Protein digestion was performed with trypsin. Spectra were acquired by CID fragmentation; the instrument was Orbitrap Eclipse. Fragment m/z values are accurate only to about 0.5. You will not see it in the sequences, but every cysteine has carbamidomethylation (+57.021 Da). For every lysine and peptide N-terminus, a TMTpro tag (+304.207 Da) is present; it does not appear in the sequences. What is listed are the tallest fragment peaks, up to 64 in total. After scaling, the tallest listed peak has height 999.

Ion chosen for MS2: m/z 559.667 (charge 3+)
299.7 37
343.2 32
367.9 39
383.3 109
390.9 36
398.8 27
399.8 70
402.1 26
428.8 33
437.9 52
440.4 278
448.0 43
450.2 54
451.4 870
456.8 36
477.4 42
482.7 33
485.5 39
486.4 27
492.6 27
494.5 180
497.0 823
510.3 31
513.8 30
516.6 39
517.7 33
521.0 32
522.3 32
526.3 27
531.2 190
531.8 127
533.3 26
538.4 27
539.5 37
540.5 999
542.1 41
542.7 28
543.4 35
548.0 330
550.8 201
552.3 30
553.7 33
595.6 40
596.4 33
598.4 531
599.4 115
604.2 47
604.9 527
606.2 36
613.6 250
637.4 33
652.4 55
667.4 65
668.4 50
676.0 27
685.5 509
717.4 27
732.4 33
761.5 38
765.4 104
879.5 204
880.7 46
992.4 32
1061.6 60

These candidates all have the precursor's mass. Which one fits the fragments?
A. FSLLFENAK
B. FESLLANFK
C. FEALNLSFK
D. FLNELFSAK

Candidate C: FEALNLSFK.

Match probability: 0.99
Peaks accounted for:
mz,ion
451.4,y1
598.4,y2
685.5,y3
399.8,y4^2
456.8,y5^2
613.6,y8^2
652.4,b3
765.4,b4
383.3,b4^2
879.5,b5
440.4,b5^2
497.0,b6^2
540.5,b7^2
667.4,y3-H2O
1061.6,b7-H2O
531.2,b7-H2O^2
599.4,y2+i
880.7,b5+i